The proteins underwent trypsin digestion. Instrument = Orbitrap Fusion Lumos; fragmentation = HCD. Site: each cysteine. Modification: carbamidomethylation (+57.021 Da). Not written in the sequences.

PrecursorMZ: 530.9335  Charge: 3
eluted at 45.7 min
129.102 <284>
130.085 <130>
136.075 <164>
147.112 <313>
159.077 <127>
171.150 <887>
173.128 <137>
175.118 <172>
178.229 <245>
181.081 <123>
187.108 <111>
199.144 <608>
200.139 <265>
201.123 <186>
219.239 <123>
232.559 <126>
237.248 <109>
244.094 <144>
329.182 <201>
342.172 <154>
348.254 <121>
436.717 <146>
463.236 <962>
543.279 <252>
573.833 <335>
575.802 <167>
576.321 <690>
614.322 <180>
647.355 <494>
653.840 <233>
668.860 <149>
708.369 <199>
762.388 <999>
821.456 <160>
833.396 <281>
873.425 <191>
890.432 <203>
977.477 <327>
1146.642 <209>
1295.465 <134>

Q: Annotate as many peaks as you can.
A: y1-H2O at 129.10, y1-NH3 at 130.09, y1 at 147.11, internal AS at 159.08, a2 at 171.15, b2 at 199.14, internal QD at 244.09, internal VAAS at 329.18, y8-H2O^2+ at 436.72, y4 at 463.24, b6 at 543.28, y5 at 576.32, b7 at 614.32, y6 at 647.36, y7 at 762.39, y8-NH3 at 873.43, y8 at 890.43, y9 at 977.48

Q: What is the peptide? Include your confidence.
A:
- VVAASDASQDALGCVK (confidence 0.99)